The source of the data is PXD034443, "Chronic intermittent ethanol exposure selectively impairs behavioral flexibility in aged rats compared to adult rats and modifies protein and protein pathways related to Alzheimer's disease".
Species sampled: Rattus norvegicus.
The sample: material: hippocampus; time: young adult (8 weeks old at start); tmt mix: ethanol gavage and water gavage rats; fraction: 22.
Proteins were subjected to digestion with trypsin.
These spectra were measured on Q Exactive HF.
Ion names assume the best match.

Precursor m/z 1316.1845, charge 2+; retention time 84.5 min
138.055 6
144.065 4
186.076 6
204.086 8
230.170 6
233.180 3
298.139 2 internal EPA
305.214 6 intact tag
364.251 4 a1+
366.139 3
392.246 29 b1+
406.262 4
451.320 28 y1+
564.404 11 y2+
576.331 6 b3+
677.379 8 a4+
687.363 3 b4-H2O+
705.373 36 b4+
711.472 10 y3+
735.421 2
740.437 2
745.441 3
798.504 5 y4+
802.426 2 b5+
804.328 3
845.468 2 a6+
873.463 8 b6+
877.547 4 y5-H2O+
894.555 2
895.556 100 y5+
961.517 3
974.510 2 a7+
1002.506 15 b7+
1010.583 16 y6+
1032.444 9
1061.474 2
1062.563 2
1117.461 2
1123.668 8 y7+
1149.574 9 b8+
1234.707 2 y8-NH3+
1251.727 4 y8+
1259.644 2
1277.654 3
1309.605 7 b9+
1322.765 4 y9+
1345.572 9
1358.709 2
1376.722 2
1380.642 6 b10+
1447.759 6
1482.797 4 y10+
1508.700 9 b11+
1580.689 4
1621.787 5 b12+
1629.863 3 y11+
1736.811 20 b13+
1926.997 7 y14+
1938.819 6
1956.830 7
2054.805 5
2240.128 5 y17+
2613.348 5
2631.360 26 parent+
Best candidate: [+304.2071]-SPSEPAEFC[+57.0215]AQLDPSFIK[+304.2071] - 99%
Chemical formula: C106[13C]14H185N23[15N]4O36S
Calculated mass: 2630.3547 Da
Mass error: -0.1 ppm
Cleavages seen: 16 of 17
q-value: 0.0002
Source protein: 3-mercaptopyruvate sulfurtransferase (Mpst, P97532)
Residues: 147-164
Protein's organism: Rattus norvegicus
Observed mass: 2630.354 Da
Order not shown by the fragments: P2-S3